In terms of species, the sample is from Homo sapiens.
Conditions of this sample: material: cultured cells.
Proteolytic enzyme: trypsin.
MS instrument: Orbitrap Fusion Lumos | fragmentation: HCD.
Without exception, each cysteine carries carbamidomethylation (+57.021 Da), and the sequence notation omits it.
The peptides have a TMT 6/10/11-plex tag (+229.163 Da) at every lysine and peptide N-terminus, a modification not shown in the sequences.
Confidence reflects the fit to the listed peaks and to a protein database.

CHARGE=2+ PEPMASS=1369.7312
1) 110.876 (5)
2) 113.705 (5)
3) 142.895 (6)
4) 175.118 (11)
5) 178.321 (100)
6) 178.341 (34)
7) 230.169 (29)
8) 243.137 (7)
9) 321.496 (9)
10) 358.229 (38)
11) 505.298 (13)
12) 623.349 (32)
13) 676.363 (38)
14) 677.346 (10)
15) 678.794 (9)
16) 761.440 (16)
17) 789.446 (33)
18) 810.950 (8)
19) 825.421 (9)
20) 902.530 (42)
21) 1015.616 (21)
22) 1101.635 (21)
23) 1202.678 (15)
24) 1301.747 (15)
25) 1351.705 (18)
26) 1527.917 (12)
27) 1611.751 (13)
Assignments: y1+ = 175.118 | whole tag = 230.169 | b1+ = 358.229 | b2+ = 505.298 | y5+ = 623.349 | b4+ = 676.363 | b5+ = 789.446 | b6+ = 902.530 | b7+ = 1015.616
ID: QFGNILILSGDVNLAESDLAYTR
Match probability: 90%
Modifications: only the fixed ones
Precursor mass error: -0.4 ppm
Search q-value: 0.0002
Organism: Homo sapiens
Order not shown by the fragments: G3-N4, L8-D18, L19-T22